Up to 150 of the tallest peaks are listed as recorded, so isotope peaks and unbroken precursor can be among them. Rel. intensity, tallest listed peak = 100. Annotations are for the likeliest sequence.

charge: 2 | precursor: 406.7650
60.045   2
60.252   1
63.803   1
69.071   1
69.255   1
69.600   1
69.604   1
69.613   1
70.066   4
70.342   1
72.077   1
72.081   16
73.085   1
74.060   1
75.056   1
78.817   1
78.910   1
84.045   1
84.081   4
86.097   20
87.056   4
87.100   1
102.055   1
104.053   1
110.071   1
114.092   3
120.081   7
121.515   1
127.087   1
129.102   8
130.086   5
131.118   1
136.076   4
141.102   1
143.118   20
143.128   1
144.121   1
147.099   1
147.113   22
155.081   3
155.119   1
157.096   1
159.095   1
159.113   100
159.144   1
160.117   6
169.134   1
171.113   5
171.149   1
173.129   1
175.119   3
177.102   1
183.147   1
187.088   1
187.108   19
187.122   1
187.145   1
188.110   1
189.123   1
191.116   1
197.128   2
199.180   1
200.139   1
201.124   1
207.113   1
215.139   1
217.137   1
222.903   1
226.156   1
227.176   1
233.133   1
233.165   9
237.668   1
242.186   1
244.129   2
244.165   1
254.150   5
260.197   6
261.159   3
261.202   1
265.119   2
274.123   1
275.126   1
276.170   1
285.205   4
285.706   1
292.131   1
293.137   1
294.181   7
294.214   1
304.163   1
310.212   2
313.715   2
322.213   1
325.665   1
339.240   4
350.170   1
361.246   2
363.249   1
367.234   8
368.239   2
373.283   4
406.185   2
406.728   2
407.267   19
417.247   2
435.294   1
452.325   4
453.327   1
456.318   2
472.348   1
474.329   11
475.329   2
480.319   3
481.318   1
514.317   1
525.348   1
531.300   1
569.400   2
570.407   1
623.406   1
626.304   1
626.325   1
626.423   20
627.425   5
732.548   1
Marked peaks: 147.113 y1 | 260.197 y2 | 373.283 y3 | 472.348 y4 | 569.400 y5 | 285.205 y5^2+ | 626.423 y6 | 313.715 y6^2+ | 363.249 y7^2+ | 187.108 b2 | 244.129 b3 | 129.102 y1-18 | 130.086 y1-17 | 242.186 y2-18 | 60.045 a1 | 159.113 a2 | 127.087 internal-GP-28 | 155.081 internal-GP | 157.096 internal-VG | 169.134 internal-PV-28 | 197.128 internal-PV | 199.180 internal-LI-28 | 227.176 internal-LI | 254.150 internal-VGP | 310.212 internal-PVL | 367.234 internal-GPVL | 70.066 Imm-P | 72.081 Imm-V | 84.081 Imm-K-17 | 86.097 Imm-L/I | 73.085 Imm-V isotope | 87.100 Imm-L/I isotope | 160.117 a2 isotope | 188.110 b2 isotope | 261.202 y2 isotope | 285.706 y5^2+ isotope | 368.239 internal-GPVL isotope | 570.407 y5 isotope | 627.425 y6 isotope
Sequence: SVGPVLIK (prob. 99%)
PTMs: none; Elemental formula: C38H69N9O10; Precursor error: -1.6 ppm; Intensity explained: 65%; Residues the ladder does not order: none

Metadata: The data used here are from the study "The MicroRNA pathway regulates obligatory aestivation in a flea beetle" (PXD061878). Sampled organism(s): Psylliodes chrysocephalus. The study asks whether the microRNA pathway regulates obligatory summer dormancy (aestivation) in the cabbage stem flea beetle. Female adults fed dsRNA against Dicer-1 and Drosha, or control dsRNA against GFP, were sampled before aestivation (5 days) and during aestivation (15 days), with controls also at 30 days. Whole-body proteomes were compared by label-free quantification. Experimental condition: material: whole body, adult females (pool of 4). Protease for the digest: trypsin. Fragmentation: HCD; instrument: Q Exactive.